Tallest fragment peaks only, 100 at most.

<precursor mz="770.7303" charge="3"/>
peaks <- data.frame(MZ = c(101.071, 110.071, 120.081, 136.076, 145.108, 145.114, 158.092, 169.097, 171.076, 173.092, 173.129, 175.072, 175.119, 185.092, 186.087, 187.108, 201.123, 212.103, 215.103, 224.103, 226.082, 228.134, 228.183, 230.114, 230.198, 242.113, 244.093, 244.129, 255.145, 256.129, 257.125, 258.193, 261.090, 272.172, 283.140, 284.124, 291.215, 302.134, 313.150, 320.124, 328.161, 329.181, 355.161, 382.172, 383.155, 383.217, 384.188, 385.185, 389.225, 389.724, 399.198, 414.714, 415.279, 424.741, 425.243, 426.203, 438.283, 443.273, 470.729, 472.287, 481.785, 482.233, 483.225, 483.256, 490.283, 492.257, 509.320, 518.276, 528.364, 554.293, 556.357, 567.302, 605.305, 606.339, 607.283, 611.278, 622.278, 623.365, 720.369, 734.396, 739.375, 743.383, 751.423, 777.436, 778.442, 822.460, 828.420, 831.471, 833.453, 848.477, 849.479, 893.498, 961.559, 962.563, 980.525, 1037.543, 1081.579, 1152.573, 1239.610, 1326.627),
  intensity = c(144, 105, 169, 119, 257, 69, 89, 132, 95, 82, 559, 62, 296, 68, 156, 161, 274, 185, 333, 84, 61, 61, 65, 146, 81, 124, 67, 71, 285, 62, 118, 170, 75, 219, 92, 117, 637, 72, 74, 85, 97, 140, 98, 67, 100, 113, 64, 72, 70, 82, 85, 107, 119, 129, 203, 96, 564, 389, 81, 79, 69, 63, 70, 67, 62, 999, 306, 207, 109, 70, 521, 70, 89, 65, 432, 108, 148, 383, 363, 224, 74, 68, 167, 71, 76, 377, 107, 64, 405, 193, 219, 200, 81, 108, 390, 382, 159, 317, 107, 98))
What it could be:
  TVQTAAANAASTAATSAAQNAFK[iTRAQ4plex] | confident
Modified residues: an iTRAQ 4-plex tag on K23
Molecular formula: C94[13C]3H160N29[15N]O35
Precursor neutral mass: 2309.169 Da
Fragment assignments: immonium Q 101.071, immonium F 120.081, whole tag 145.108, a2 173.129, b2 201.123, internal AAS-18 212.103, internal AAS 230.114, internal TAA 244.129, internal AAN 257.125, y1 291.215, internal AAAN 328.161, b3 329.181, internal AAQN 385.185, y2 438.283, b5-18 483.256, y3 509.320, b6-18 554.293, y4-17 606.339, y4 623.365, y5-17 734.396, b8-18 739.375, y5 751.423, y6 822.460, b9 828.420, y7 893.498, y8 980.525, y9 1081.579

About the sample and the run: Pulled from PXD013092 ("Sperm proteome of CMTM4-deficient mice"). The sample material stems from Mus musculus. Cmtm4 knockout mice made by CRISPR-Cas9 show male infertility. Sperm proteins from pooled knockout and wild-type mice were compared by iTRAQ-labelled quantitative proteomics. Conditions of this sample: material: sperm; itraq mix: Cmtm4 knockout and wild type. The proteins had been digested by trypsin. Acquisition instrument: Q Exactive.